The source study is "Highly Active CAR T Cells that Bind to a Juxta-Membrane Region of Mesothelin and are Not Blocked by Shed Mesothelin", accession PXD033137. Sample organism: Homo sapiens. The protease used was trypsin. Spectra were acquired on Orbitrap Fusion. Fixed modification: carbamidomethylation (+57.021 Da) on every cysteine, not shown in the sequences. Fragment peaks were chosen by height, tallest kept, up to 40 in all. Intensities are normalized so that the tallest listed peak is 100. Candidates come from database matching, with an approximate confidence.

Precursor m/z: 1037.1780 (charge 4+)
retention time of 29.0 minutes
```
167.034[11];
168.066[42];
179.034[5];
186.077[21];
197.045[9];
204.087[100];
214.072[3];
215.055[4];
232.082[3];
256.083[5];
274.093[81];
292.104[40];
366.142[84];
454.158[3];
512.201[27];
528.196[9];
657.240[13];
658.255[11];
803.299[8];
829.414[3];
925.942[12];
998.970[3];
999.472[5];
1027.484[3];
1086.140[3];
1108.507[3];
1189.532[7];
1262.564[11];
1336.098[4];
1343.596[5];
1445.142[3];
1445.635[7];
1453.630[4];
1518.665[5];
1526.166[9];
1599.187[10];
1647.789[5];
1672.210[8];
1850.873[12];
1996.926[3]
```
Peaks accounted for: none made
Possible sequences: no reliable match